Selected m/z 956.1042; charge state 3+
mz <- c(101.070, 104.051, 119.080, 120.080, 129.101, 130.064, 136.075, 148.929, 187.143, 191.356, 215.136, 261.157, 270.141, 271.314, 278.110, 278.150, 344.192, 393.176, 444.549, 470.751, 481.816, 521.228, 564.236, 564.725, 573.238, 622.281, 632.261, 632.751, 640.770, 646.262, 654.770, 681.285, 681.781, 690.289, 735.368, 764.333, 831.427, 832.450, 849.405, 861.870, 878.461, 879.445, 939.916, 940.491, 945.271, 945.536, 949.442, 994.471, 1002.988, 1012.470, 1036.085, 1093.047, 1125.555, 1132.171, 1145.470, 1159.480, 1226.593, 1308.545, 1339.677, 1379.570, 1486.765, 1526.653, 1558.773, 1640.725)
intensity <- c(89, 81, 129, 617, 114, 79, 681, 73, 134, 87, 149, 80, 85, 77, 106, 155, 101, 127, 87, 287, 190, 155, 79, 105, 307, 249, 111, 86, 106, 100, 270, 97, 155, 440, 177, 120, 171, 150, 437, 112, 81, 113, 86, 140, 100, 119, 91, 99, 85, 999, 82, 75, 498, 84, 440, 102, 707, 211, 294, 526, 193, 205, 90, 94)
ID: GYGLC[Carbamidomethyl]HGSAGNAYAFLTLYNLTQDMK isolated at M+1
Est. probability: 90%
Chemical formula: C127H189N33O39S2
Calculated mass: 2864.3262 Da
Matched intensity: 74%
Cleavages seen: 14 of 25
From protein: Glutathione S-transferase LANCL1 (LANCL1, O43813)
Organism: Homo sapiens
Observed mass: 2865.291 Da (M+1 peak)
Residues the ladder does not order: G1-G3, L4-A12, M25-K26
Marked peaks:
mz,ion
278.150,y2
393.176,y3
521.228,y4
622.281,y5
735.368,y6
849.405,y7
1012.470,y8
1125.555,y9
1226.593,y10
1339.677,y11
1486.765,y12
278.110,b3
1145.470,b12
573.238,b12^2
1308.545,b13
654.770,b13^2
1379.570,b14
690.289,b14^2
1526.653,b15
129.101,y1-H2O
994.471,y8-H2O
564.236,b12-H2O^2
564.725,b12-NH3^2
646.262,b13-NH3^2
681.285,b14-H2O^2
681.781,b14-NH3^2
861.870,b17-H2O^2
187.143,internal LT-CO
215.136,internal LT
261.157,internal FL
101.070,immonium Q
104.051,immonium M
120.080,immonium F
136.075,immonium Y

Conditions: Material from Homo sapiens was analysed. Proteolytic enzyme: trypsin. The fragmentation method was HCD.